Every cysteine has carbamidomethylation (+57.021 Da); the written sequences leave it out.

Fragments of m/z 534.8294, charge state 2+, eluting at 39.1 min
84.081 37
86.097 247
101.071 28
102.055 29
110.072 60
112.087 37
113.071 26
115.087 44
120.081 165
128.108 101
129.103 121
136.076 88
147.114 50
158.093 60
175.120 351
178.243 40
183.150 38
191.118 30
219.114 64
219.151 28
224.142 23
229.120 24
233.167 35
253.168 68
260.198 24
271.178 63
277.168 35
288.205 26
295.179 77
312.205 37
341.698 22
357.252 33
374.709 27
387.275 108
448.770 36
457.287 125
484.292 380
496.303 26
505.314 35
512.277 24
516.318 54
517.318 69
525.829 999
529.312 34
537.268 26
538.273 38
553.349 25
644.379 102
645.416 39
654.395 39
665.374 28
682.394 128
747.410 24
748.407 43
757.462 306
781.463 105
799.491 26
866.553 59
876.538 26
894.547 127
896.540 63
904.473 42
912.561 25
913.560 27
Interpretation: [+42.0106]-LRLQEVLR (confidence 0.80)
Fragment ions: 86.097 (imm(L/I)), 101.071 (imm(Q)), 102.055 (imm(E)), 112.087 (imm(R-NH3)), 128.108 (a1+), 158.093 (y1-NH3+), 175.120 (y1+), 229.120 (int(EV)), 271.178 (y2-NH3+), 288.205 (y2+), 295.179 (b2-NH3+), 312.205 (b2+), 341.698 (b5++), 387.275 (y3+), 448.770 (y7-NH3++), 457.287 (y7++), 516.318 (y4+), 525.829 (precursor-H2O++), 553.349 (b4+), 644.379 (y5+), 654.395 (a5+), 682.394 (b5+), 757.462 (y6+), 781.463 (b6+), 866.553 (a7+), 876.538 (b7-H2O+), 894.547 (b7+), 896.540 (y7-NH3+), 913.560 (y7+)

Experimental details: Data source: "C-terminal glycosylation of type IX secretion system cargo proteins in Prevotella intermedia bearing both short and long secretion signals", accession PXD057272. Species sampled: Prevotella intermedia ATCC 25611 = DSM 20706. Conditions of this sample: strain: ATCC 25611; medium: brain-heart infusion and tryptic soy broth with hemin, vitamin K and cysteine; time: 24 h growth. The sample was digested using trypsin. Acquisition was done on Orbitrap Fusion Lumos.